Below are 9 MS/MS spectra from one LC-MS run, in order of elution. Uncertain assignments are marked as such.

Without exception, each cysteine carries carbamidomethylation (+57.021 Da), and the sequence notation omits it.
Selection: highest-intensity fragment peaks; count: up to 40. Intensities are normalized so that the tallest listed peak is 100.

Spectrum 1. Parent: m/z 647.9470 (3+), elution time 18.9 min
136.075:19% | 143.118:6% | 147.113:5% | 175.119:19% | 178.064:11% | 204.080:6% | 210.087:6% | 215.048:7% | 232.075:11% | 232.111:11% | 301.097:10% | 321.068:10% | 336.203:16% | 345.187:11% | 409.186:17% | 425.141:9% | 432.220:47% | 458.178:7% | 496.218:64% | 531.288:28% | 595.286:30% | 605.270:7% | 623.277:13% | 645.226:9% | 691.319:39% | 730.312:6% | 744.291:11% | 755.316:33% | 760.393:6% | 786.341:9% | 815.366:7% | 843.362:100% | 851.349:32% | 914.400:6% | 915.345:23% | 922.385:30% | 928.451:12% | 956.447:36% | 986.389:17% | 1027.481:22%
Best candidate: VVHGDDYGIACCVSSM[Oxidation]R
Chance of being right: 99%
Mods: oxidation on M16; Order taken from the database: V1-H3, G4-D6, S15-M16
Ions assigned: 136.075 is immonium Y | 175.119 is y_1 | 204.080 is AC-28 internal | 232.075 is AC internal | 321.068 is CC internal | 336.203 is b_3 | 345.187 is y_3-64 | 409.186 is y_3 | 425.141 is HGDD internal | 432.220 is y_4-64 | 458.178 is y_7^2 | 496.218 is y_4 | 531.288 is y_5-64 | 595.286 is y_5 | 605.270 is b_6-18 | 623.277 is b_6 | 691.319 is y_6-64 | 755.316 is y_6 | 786.341 is b_7 | 815.366 is a_8 | 843.362 is b_8 | 851.349 is y_7-64 | 915.345 is y_7 | 922.385 is y_8-64 | 928.451 is a_9 | 956.447 is b_9 | 986.389 is y_8 | 1027.481 is b_10

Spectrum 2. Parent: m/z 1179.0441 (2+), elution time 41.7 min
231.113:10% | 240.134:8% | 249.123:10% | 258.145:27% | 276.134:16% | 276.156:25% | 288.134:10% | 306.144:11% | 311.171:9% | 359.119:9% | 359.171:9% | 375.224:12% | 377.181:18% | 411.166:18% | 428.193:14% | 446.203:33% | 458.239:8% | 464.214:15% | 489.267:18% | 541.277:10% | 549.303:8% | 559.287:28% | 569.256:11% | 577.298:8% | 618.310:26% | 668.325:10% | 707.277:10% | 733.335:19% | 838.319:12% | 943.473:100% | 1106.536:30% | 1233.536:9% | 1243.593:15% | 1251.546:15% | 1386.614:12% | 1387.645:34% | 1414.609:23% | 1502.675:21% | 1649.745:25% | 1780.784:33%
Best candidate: AGFTSIMFDGSHYPIDENVEK
Chance of being right: 99%
Mods: none; Order taken from the database: A1-F3, G10-S11, P14-I15, E20-K21
Ions assigned: 231.113 is FT-18 internal | 249.123 is FT internal | 258.145 is y_2-18 | 276.134 is b_3 | 276.156 is y_2 | 288.134 is GFT-18 internal | 306.144 is GFT internal | 359.119 is DEN internal | 359.171 is b_4-18 | 375.224 is y_3 | 377.181 is b_4 | 446.203 is b_5-18 | 464.214 is b_5 | 489.267 is y_4 | 549.303 is a_6 | 559.287 is b_6-18 | 569.256 is PIDEN internal | 577.298 is b_6 | 618.310 is y_5 | 668.325 is PIDENV internal | 733.335 is y_6 | 943.473 is y_8 | 1106.536 is y_9 | 1233.536 is b_12-18 | 1243.593 is y_10 | 1251.546 is b_12 | 1386.614 is a_13 | 1387.645 is y_12 | 1414.609 is b_13 | 1502.675 is y_13 | 1649.745 is y_14 | 1780.784 is y_15

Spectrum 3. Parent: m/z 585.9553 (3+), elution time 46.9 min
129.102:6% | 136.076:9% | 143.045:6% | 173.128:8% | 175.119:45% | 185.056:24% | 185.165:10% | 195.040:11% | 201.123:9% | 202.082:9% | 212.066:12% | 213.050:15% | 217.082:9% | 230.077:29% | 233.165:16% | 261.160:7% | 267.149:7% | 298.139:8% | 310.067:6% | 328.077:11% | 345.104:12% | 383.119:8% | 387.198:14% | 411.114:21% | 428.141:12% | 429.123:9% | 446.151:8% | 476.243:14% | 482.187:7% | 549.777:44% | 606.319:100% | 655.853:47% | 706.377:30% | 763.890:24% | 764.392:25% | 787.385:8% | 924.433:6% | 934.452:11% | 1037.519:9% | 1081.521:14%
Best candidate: DNDTVIFFNFRPDR
Chance of being right: 99%
Mods: none; Order taken from the database: D1-N2, F8-R11, P12-D13
Ions assigned: 173.128 is TV-28 internal | 175.119 is y_1 | 201.123 is TV internal | 202.082 is a_2 | 212.066 is b_2-18 | 213.050 is b_2-17 | 217.082 is DT internal | 230.077 is b_2 | 233.165 is IF-28 internal | 261.160 is IF internal | 328.077 is b_3-17 | 345.104 is b_3 | 387.198 is y_3 | 428.141 is b_4-18 | 429.123 is b_4-17 | 446.151 is b_4 | 476.243 is y_7^2 | 549.777 is y_8^2 | 606.319 is y_9^2 | 655.853 is y_10^2 | 706.377 is y_11^2 | 763.890 is y_12^2 | 764.392 is y_12^2 13C | 787.385 is y_6-17 | 934.452 is y_7-17 | 1081.521 is y_8-17

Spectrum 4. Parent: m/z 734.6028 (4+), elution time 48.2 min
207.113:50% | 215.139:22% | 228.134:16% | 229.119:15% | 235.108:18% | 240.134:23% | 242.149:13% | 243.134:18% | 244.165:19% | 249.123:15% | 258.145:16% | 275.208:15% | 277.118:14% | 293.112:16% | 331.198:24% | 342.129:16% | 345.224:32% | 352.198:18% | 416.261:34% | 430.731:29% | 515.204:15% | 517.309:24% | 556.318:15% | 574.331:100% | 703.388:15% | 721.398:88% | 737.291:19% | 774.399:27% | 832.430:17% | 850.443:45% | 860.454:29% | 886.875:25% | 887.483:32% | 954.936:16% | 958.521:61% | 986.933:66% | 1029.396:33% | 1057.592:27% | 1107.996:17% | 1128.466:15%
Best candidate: SIEGNEKEIEDRFYM[Oxidation]DLEFGTAGLR
Chance of being right: 90%
Mods: oxidation on M15; Order taken from the database: S1-D16, G23-R25
Ions assigned: 215.139 is IE-28 internal | 229.119 is DL internal | 240.134 is EK-18 internal | 242.149 is AGL internal | 243.134 is IE internal | 249.123 is EF-28 internal | 258.145 is EK internal | 277.118 is EF internal | 345.224 is y_3 | 352.198 is y_7-18^2 | 416.261 is y_4 | 517.309 is y_5 | 556.318 is y_6-18 | 574.331 is y_6 | 703.388 is y_7-18 | 721.398 is y_7 | 832.430 is y_8-18 | 850.443 is y_8 | 986.933 is b_16^2 | 1107.996 is b_18^2

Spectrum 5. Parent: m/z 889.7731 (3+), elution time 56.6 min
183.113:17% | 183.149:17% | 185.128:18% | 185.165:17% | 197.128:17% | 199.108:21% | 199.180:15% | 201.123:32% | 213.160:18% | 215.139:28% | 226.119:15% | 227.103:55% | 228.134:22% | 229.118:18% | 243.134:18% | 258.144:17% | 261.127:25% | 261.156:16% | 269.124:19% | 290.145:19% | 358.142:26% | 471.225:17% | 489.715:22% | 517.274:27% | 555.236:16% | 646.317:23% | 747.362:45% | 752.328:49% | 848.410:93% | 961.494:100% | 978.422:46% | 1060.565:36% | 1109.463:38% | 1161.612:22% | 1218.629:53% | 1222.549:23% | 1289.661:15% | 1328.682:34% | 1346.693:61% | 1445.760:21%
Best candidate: IM[Oxidation]SEQFPEMLVGAGTVLTTEQVDR
Chance of being right: 99%
Mods: oxidation on M2; Order taken from the database: I1-M2, S3-F6, P7-E8, Q21-V22, D23-R24
Ions assigned: 183.113 is TV-18 internal | 185.165 is LV-28 internal | 197.128 is b_2-64 | 199.108 is PE-28 internal | 201.123 is TV internal | 213.160 is LV internal | 215.139 is LT internal | 227.103 is PE internal | 228.134 is QV internal | 258.144 is GTV internal | 261.127 is b_2 | 290.145 is y_2 | 358.142 is PEM internal | 471.225 is PEML internal | 517.274 is y_4 | 646.317 is y_5 | 747.362 is y_6 | 752.328 is b_6 | 848.410 is y_7 | 961.494 is y_8 | 978.422 is b_8 | 1060.565 is y_9 | 1109.463 is b_9 | 1161.612 is y_10 | 1218.629 is y_11 | 1222.549 is b_10 | 1289.661 is y_12 | 1328.682 is y_13-18 | 1346.693 is y_13 | 1445.760 is y_14

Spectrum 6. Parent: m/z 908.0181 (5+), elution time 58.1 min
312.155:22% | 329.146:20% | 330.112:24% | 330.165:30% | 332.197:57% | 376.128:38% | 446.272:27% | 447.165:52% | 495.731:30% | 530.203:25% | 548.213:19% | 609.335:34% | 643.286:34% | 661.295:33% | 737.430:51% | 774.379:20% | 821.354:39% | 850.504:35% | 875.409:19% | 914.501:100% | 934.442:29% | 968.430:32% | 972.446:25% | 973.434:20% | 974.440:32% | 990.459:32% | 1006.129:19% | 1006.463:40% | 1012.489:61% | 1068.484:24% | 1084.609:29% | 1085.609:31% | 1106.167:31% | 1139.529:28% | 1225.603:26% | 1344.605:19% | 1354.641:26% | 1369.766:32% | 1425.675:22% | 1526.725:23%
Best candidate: M[Oxidation]NNATIIDTMVNDALTDAFNHYHM[Oxidation]MITAENVCDKYGITR
Chance of being right: 45%
Competing matches: M[Oxidation]NNATIIDTMVNDALTDAFNHYHMM[Oxidation]ITAENVCDKYGITR, probability 40%
The site of the modification is ambiguous.
Ions assigned for the leading candidate: 312.155 is IDT-18 internal | 329.146 is VND internal | 330.165 is IDT internal | 376.128 is b_3 | 446.272 is y_4 | 447.165 is b_4 | 530.203 is b_5-18 | 548.213 is b_5 | 609.335 is y_5 | 643.286 is b_6-18 | 661.295 is b_6 | 737.430 is y_6 | 774.379 is b_7 | 968.430 is y_24^3 | 972.446 is b_9-18 | 973.434 is b_9-17 | 990.459 is b_9 | 1006.129 is y_25^3 | 1006.463 is y_25^3 13C | 1012.489 is y_8 | 1106.167 is y_28^3 | 1225.603 is y_10 | 1354.641 is y_11 | 1425.675 is y_12 | 1526.725 is y_13

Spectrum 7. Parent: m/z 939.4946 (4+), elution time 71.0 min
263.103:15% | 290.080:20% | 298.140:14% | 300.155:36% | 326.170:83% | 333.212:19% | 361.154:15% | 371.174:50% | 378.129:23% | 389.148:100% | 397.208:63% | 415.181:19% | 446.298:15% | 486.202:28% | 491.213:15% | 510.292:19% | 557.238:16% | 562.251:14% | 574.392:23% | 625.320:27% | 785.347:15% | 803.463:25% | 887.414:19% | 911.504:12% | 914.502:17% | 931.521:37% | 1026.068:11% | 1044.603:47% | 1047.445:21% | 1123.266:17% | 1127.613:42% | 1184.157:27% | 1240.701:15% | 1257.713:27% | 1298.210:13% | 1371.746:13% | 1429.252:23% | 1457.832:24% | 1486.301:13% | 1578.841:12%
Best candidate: VECPIDALDFDILGFIDHNITVNVIQNDKIVSK
Chance of being right: 99%
Mods: only the fixed ones; Order taken from the database: V1-C3, D6-A7, G14-D17, H18-I20, T21-V22, N23-V24, N27-D28, V31-K33
Ions assigned: 263.103 is DF internal | 290.080 is EC internal | 300.155 is IDA internal | 326.170 is PID internal | 333.212 is y_3 | 361.154 is a_3 | 371.174 is CPI internal | 378.129 is DFD internal | 389.148 is b_3 | 397.208 is PIDA internal | 415.181 is DALD internal | 446.298 is y_4 | 486.202 is b_4 | 491.213 is LDFD internal | 510.292 is PIDAL internal | 574.392 is y_5 | 625.320 is PIDALD internal | 785.347 is b_7 | 803.463 is y_7 | 911.504 is y_16^2 | 914.502 is y_8-17 | 931.521 is y_8 | 1044.603 is y_9 | 1127.613 is y_20^2 | 1184.157 is y_21^2 | 1240.701 is y_22^2 | 1257.713 is y_11 | 1298.210 is y_23^2 | 1371.746 is y_24^2 | 1429.252 is y_25^2 | 1457.832 is y_13 | 1578.841 is y_28^2

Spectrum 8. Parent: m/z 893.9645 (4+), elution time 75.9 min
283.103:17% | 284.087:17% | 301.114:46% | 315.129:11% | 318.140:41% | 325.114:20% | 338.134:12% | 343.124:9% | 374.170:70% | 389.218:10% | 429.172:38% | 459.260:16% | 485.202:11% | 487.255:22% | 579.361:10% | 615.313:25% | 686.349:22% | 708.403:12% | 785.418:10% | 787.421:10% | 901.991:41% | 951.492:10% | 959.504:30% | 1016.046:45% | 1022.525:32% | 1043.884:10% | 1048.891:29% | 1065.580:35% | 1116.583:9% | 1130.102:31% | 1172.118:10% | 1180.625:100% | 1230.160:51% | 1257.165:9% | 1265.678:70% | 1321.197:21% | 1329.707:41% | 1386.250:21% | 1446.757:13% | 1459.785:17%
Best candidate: NADQPEFLQAVTEVLDSLRPVIDANEELYRK
Chance of being right: 99%
Mods: none; Order taken from the database: N1-D3, P5-E6, S17-R19, P20-D23, N25-E26, L28-K31
Ions assigned: 283.103 is b_3-18 | 284.087 is b_3-17 | 301.114 is b_3 | 315.129 is ADQ internal | 374.170 is PEF internal | 389.218 is FLQ internal | 429.172 is b_4 | 487.255 is PEFL internal | 579.361 is y_4 | 615.313 is PEFLQ internal | 686.349 is PEFLQA internal | 708.403 is y_5 | 787.421 is y_20^3 | 901.991 is y_15^2 | 951.492 is y_7 | 959.504 is y_16^2 | 1016.046 is y_17^2 | 1022.525 is y_8 | 1048.891 is y_27^3 | 1065.580 is y_18^2 | 1130.102 is y_19^2 | 1172.118 is y_20-17^2 | 1180.625 is y_20^2 | 1230.160 is y_21^2 | 1257.165 is y_22-17^2 | 1265.678 is y_22^2 | 1321.197 is y_23-17^2 | 1329.707 is y_23^2 | 1386.250 is y_24^2 | 1446.757 is y_12 | 1459.785 is y_25^2

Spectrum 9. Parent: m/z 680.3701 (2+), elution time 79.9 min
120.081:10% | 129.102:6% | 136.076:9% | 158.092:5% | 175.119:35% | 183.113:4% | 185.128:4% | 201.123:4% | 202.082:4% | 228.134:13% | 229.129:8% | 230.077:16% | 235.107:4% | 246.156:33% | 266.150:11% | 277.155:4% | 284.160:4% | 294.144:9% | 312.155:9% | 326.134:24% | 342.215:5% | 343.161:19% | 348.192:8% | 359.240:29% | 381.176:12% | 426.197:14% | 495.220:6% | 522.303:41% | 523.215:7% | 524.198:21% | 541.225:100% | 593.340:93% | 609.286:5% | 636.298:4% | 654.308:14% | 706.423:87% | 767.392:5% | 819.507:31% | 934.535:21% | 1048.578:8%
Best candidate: [Gln->pyro-Glu]-QSLNDLLAYLAR
Chance of being right: 99%
Mods: cyclisation to pyroglutamate on the N-terminus; Order taken from the database: Q1-L3
Ions assigned: 136.076 is immonium Y | 158.092 is y_1-17 | 175.119 is y_1 | 183.113 is SL-18 internal | 185.128 is LA internal | 201.123 is SL internal | 202.082 is ND-28 internal | 228.134 is LN internal | 229.129 is y_2-17 | 230.077 is ND internal | 235.107 is AY internal | 246.156 is y_2 | 277.155 is YL internal | 284.160 is a_3 | 294.144 is b_3-18 | 312.155 is b_3 | 342.215 is y_3-17 | 343.161 is LND internal | 348.192 is LAY internal | 359.240 is y_3 | 426.197 is b_4 | 522.303 is y_4 | 523.215 is b_5-18 | 524.198 is b_5-17 | 541.225 is b_5 | 593.340 is y_5 | 636.298 is b_6-18 | 654.308 is b_6 | 706.423 is y_6 | 767.392 is b_7 | 819.507 is y_7 | 934.535 is y_8 | 1048.578 is y_9

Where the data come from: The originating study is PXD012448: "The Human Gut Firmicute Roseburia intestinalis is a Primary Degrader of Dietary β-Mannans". The sample was sourced from Roseburia intestinalis L1-82. Experimental condition: strain: L1-82; genome: PRJNA30005; medium: YCFA with 0.5% glucose; time: mid-exponential phase. Protease used: trypsin. The instrument in this experiment was Q Exactive; ions were fragmented by HCD.